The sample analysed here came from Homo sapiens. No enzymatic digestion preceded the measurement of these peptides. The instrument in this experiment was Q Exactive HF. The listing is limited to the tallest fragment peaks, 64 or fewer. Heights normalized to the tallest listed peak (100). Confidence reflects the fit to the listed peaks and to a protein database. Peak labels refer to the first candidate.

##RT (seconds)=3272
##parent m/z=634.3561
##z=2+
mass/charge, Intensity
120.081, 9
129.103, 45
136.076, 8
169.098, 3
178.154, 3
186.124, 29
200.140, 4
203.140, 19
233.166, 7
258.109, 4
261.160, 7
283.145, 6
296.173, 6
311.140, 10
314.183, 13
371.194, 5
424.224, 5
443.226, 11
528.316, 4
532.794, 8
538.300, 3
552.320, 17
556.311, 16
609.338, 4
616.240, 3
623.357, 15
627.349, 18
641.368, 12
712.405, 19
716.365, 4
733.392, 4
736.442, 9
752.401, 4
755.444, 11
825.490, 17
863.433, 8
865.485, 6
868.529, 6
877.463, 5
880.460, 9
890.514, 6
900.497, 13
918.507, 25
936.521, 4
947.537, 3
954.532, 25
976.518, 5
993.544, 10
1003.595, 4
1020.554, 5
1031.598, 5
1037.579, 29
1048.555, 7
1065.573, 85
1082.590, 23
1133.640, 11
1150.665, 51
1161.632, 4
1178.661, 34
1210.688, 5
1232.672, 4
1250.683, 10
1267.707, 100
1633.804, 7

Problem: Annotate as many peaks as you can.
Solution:
203.140: y2 +LA
641.368: y5 +KYF
712.405: y6 +A
825.490: y7 +L
954.532: y8 +E
1082.590: y9 +Q
1210.688: y10 +K
186.124: b2 +GK
314.183: b3 +Q
443.226: b4 +E
556.311: b5 +L
627.349: b6 +A
755.444: b7 +K
918.507: b8 +Y
1065.573: b9 +F
1178.661: b10 +L
936.521: y8-H2O
532.794: y9-H2O^2
169.098: b2-NH3
296.173: b3-H2O
538.300: b5-H2O
609.338: b6-H2O
900.497: b8-H2O
1048.555: b9-NH3
1161.632: b10-NH3
528.316: a5
890.514: a8
1037.579: a9
1150.665: a10
1267.707: precursor
200.140: int AK
233.166: int FL-CO
258.109: int QE
261.160: int FL
283.145: int YF-CO
311.140: int YF
371.194: int QEL
424.224: int YFL
552.320: int KYFL
120.081: Imm-F
136.076: Imm-Y

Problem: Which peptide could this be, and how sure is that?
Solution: GKQELAKYFLA, 99%

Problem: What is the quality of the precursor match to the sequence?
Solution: Since the calculated m/z is 634.3559, the error works out to +0.3 ppm.